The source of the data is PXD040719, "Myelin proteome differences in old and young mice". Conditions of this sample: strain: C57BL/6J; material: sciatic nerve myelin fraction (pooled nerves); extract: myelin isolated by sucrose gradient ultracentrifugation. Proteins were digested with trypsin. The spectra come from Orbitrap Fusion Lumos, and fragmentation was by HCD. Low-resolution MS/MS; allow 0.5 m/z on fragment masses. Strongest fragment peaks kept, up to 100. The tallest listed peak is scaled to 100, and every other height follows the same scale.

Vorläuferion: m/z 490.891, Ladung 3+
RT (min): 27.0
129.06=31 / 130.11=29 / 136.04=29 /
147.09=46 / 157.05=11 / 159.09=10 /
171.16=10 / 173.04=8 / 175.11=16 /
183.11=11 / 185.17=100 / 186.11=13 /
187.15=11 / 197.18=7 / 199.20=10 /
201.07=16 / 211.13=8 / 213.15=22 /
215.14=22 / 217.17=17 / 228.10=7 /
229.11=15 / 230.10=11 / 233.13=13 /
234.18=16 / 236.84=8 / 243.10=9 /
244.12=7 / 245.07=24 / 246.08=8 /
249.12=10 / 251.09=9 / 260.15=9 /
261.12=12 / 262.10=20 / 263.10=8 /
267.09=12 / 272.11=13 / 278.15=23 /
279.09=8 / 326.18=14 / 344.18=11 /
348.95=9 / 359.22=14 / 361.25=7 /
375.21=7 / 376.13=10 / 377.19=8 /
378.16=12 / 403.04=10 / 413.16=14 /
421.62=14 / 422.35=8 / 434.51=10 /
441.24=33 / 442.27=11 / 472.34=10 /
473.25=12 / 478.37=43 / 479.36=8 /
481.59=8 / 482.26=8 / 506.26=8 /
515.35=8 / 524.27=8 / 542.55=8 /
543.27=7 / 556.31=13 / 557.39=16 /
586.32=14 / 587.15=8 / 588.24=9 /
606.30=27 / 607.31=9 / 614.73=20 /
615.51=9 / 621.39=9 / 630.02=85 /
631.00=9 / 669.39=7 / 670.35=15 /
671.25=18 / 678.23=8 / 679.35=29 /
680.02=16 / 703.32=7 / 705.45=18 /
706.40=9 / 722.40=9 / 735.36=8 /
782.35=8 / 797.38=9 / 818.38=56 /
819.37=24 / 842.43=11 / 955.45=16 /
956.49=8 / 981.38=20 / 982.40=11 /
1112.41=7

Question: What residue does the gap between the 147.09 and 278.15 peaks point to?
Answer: The gap equals 131.06 and corresponds to methionine (M), which has a residue mass of 131.04.

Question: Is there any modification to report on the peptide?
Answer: No, nothing to report.

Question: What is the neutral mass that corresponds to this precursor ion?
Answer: In daltons, 1469.651, from (m/z − 1.00728) × 3.

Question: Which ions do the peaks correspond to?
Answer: {"147.09": "y1", "278.15": "y2", "441.24": "y3", "556.31": "y4", "671.25": "y5", "818.38": "y6", "955.45": "y7", "478.37": "y7++", "586.32": "y9++", "630.02": "y10++", "679.35": "y11++", "213.15": "b2", "129.06": "y1-H2O", "260.15": "y2-H2O", "261.12": "y2-NH3", "782.35": "b7-H2O", "185.17": "a2", "359.22": "a4", "136.04": "imm(Y)", "442.27": "y3 isotope", "819.37": "y6 isotope", "956.49": "y7 isotope"}

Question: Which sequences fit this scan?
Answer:
  LVSSEHFDDYMK	99%

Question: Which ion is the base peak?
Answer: The ion a2 accounts for m/z 185.17: the first 2 residues (LV), charge 1+, minus CO.

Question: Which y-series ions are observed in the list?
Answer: y1, y2, y3, y4, y5, y6, y7, y9, y10 and y11.

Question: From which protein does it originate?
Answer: Myelin P2 protein (Pmp2, P24526), residues 11 to 22.